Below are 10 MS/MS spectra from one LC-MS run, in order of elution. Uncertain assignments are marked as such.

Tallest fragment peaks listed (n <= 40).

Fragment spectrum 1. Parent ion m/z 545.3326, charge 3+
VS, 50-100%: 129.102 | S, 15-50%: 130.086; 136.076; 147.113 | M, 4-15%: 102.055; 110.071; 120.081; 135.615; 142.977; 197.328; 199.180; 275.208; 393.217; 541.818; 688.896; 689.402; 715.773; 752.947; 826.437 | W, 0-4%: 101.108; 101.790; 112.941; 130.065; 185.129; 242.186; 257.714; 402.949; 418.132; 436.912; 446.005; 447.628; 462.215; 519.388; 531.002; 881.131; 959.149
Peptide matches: {"KKLHAFTISFSLLK selected as M+1": "55%", "something else": "45%"}
Peak assignments: 101.108 is a1, 110.071 is imm(H), 120.081 is imm(F), 129.102 is b2++, 130.086 is y1-NH3, 147.113 is y1, 242.186 is y2-H2O, 688.896 is y12++, 689.402 is y12++ 13C, 752.947 is y13++

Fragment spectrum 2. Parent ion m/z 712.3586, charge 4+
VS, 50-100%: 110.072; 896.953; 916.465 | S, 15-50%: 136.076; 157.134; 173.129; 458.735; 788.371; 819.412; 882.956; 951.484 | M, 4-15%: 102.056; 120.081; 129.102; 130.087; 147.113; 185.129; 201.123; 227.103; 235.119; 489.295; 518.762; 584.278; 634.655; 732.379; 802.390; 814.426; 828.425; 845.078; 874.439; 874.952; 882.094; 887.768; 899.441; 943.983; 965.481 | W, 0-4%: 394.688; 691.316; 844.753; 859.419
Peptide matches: {"ALEEELEERPRFGVHHPSQDRWK selected as M+1": "90%"}
Matched intensity: 71%; From protein: Epidermal growth factor receptor kinase substrate 8-like protein 3 (Eps8l3, Q91WL0); Protein's organism: Mus musculus
Peak assignments: 102.056 is imm(E), 110.072 is imm(H), 120.081 is imm(F), 129.102 is y1-H2O, 130.087 is y1-NH3, 147.113 is y1, 157.134 is a2, 185.129 is b2, 235.119 is internal-HP, 458.735 is y7++, 489.295 is y3, 584.278 is internal-PSQDR, 732.379 is y5, 802.390 is y6-NH3, 819.412 is y6, 828.425 is b14++, 844.753 is y20+++, 887.768 is y21+++, 896.953 is b15++, 899.441 is y7-NH3, 916.465 is y7, 965.481 is b16++

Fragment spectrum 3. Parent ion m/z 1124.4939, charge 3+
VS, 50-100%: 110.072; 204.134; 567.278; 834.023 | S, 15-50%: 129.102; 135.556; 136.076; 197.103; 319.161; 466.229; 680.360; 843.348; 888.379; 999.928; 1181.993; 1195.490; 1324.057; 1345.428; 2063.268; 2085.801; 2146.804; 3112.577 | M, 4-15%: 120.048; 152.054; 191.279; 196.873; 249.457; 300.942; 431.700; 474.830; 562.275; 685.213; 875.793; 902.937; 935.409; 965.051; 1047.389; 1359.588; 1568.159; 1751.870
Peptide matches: {"GRWEC(cam)TRYAC(cam)HSTC(cam)SIYGSGHYITFDGK selected as M+2": "60%", "something else": "40%"}
Peak assignments: 110.072 is imm(H), 129.102 is y1-H2O, 136.076 is imm(Y), 197.103 is b2-NH3, 204.134 is y2, 319.161 is y3, 466.229 is y4, 567.278 is y5, 680.360 is y6, 1195.490 is b20++

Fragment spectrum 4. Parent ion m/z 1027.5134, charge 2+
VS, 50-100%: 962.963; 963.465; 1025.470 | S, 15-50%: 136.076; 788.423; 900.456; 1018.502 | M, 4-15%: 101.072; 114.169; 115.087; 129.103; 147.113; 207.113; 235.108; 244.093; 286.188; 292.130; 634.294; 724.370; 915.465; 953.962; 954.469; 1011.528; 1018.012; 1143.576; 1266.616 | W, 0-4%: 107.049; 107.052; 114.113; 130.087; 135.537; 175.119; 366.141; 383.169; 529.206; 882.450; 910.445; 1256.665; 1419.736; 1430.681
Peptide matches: {"AYQDRYLDLGAYYSARK selected as M+1": "99%"}
Matched intensity: 54%; From protein: NADH dehydrogenase [ubiquinone] 1 beta subcomplex subunit 10 (Ndufb10, Q9DCS9); Protein's organism: Mus musculus
Peak assignments: 101.072 is imm(Q), 129.103 is y1-H2O, 130.087 is y1-NH3, 136.076 is imm(Y), 147.113 is y1, 207.113 is a2, 235.108 is b2, 244.093 is internal-QD, 286.188 is y2-NH3, 292.130 is internal-YQ, 634.294 is b5, 788.423 is y13++, 882.450 is a7, 910.445 is b7, 915.465 is y8, 953.962 is b16++, 954.469 is b16++ 13C, 1011.528 is y9-NH3, 1018.012 is prec-H2O++, 1018.502 is prec-NH3++, 1025.470 is b8, 1143.576 is y10, 1256.665 is y11, 1266.616 is b11, 1419.736 is y12

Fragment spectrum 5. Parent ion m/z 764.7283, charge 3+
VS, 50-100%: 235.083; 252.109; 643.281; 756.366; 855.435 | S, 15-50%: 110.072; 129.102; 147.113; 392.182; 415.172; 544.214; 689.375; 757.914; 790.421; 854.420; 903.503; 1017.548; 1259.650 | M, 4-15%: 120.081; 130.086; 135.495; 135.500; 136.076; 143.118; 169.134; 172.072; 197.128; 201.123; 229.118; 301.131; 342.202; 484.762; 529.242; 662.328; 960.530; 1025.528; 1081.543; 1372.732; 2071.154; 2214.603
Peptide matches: {"NHYEVLVLGGGAGGITM(ox)ATRMK selected as M+1": "80%", "NHYEVLVLGGGAGGITMATRM(ox)K selected as M+1": "20%"}
From protein: Sulfide:quinone oxidoreductase, mitochondrial (Sqor, Q9R112); Protein's organism: Mus musculus
Peak assignments (top candidate): 110.072 is imm(H), 129.102 is y1-H2O, 130.086 is y1-NH3, 136.076 is imm(Y), 147.113 is y1, 172.072 is internal-GGG, 201.123 is internal-EV-CO, 229.118 is internal-EV, 235.083 is b2-NH3, 252.109 is b2, 301.131 is internal-HY, 342.202 is internal-EVL, 392.182 is internal-YEV, 415.172 is b3, 484.762 is b8++, 529.242 is internal-HYEV, 544.214 is b4, 643.281 is b5, 662.328 is y14++, 689.375 is y6-CH4SO, 756.366 is b6, 790.421 is y7-CH4SO, 854.420 is y7, 855.435 is b7, 903.503 is y8-CH4SO, 960.530 is y9-CH4SO, 1017.548 is y10-CH4SO, 1081.543 is y10, 1259.650 is y14-CH4SO, 1372.732 is y15-CH4SO

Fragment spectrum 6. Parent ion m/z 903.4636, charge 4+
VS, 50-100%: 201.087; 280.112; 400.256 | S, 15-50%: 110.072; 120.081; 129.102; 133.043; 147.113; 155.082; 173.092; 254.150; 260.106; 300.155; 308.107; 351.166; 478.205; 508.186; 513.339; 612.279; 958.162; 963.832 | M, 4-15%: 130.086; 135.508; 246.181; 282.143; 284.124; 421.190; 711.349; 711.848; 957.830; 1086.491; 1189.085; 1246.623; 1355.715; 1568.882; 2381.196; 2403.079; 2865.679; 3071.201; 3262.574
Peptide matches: {"EAVC(cam)FIPGEGHTLQEHHVVLVEGGRTQDLPGVK selected as M+2": "90%"}
Matched intensity: 75%; From protein: Small ribosomal subunit protein uS12m (Mrps12, O35680); Protein's organism: Mus musculus
Peak assignments: 110.072 is imm(H), 120.081 is imm(F), 129.102 is y1-H2O, 130.086 is y1-NH3, 133.043 is imm(C(cam)), 147.113 is y1, 155.082 is internal-PG, 173.092 is a2, 201.087 is b2, 246.181 is y2, 254.150 is internal-PGV, 260.106 is internal-VC(cam), 280.112 is internal-C(cam)F-CO, 282.143 is b3-H2O, 284.124 is internal-PGE, 300.155 is b3, 308.107 is internal-C(cam)F, 400.256 is y4, 421.190 is internal-C(cam)FI, 478.205 is internal-PGEGH, 513.339 is y5, 963.832 is y27+++, 1355.715 is y13

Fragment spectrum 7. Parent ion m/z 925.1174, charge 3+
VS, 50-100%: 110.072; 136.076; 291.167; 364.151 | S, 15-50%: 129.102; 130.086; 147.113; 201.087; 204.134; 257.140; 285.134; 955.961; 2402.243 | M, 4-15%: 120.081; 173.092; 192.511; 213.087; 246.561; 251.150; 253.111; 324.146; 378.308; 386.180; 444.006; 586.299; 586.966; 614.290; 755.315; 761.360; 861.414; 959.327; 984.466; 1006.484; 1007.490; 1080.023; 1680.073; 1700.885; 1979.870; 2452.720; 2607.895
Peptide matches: {"AEYIHFTPDFVLGRKQDEYGDSGK selected as M+1": "90%"}
Matched intensity: 79%; From protein: Calcium-activated chloride channel regulator 4A (Clca4a, Q6Q473); Protein's organism: Mus musculus
Peak assignments: 110.072 is imm(H), 120.081 is imm(F), 129.102 is y1-H2O, 130.086 is y1-NH3, 136.076 is imm(Y), 147.113 is y1, 173.092 is a2, 201.087 is b2, 204.134 is y2, 213.087 is internal-PD, 251.150 is internal-IH, 257.140 is internal-HF-CO, 285.134 is internal-HF, 291.167 is y3, 364.151 is b3, 386.180 is internal-HFT, 586.299 is a5, 614.290 is b5, 755.315 is y7, 761.360 is b6, 955.961 is y17++, 1006.484 is y18++, 1080.023 is y19++

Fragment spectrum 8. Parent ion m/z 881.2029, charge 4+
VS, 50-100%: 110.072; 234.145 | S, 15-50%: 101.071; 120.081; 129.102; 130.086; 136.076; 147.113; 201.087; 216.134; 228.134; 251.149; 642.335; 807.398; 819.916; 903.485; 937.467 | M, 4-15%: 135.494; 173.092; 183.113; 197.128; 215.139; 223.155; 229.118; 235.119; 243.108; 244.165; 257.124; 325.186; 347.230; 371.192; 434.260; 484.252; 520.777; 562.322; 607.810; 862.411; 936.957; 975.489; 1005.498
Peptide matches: {"LNQQLTSKDEQLLHLSSELESSHNQVQSISK selected as M+1": "90%"}
Matched intensity: 71%; From protein: Golgb1 protein (Golgb1, B2RWW2); Protein's organism: Mus musculus
Peak assignments: 101.071 is imm(Q), 110.072 is imm(H), 129.102 is y1-H2O, 130.086 is y1-NH3, 147.113 is y1, 197.128 is internal-LT-H2O, 215.139 is internal-LT, 216.134 is y2-H2O, 223.155 is internal-LH-CO, 228.134 is b2, 234.145 is y2, 243.108 is internal-NQ, 251.149 is internal-LH, 257.124 is internal-QQ, 347.230 is y3, 371.192 is internal-EQL, 434.260 is y4, 484.252 is b4, 520.777 is y9++, 562.322 is y5, 607.810 is y11++, 903.485 is y8, 975.489 is y26+++, 1005.498 is y18++

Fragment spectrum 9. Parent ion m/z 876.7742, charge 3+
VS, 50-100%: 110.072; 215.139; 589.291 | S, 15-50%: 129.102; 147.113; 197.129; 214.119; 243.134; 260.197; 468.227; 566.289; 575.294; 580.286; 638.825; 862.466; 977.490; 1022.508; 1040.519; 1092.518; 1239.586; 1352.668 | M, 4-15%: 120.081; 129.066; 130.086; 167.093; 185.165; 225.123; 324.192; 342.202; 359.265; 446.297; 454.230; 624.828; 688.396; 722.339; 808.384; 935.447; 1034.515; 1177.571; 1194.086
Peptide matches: {"EIVNVGH(cam)SFHVIFDDSSNQSVLK": "65%", "something else": "35%"}
Peak assignments: 110.072 is imm(H), 120.081 is imm(F), 129.102 is y1-H2O, 130.086 is y1-NH3, 147.113 is y1, 214.119 is internal-VN, 215.139 is a2, 225.123 is b2-H2O, 243.134 is b2, 260.197 is y2, 324.192 is b3-H2O, 342.202 is b3, 359.265 is y3, 446.297 is y4, 580.286 is b10-H2O++, 589.291 is b10++, 638.825 is b11++, 688.396 is y6, 862.466 is y8, 977.490 is y9, 1022.508 is b9-H2O, 1040.519 is b9, 1092.518 is y10, 1177.571 is b10, 1239.586 is y11, 1352.668 is y12

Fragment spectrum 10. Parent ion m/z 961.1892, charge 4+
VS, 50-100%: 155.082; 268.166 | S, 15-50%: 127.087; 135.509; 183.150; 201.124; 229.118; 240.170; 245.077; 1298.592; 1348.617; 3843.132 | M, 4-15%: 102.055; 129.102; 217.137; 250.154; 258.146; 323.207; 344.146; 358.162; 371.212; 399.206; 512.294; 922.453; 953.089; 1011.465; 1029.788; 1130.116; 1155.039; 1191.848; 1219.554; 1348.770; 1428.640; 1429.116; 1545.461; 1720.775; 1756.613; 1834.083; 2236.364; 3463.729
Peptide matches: {"GPIMLDEVEC(cam)TGTESSLASC(cam)RSLGWMVSRC(cam)GHEK selected as M+2": "60%", "something else": "40%"}
Peak assignments: 102.055 is imm(E), 127.087 is a2, 129.102 is y1-H2O, 155.082 is b2, 201.124 is internal-SL, 229.118 is internal-LD, 240.170 is a3, 245.077 is internal-DE, 250.154 is b3-H2O, 258.146 is y2-H2O, 268.166 is b3, 344.146 is internal-DEV, 358.162 is internal-LDE, 371.212 is a4, 399.206 is b4, 512.294 is b5, 1348.617 is y24++, 1428.640 is y25++

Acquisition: Species of origin: Mus musculus. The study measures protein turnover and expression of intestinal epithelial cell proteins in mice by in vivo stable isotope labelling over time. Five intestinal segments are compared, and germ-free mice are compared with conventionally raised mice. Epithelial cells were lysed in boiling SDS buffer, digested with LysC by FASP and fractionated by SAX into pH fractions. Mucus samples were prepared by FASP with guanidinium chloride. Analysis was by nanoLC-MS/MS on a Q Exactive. Fragmentation mode: HCD.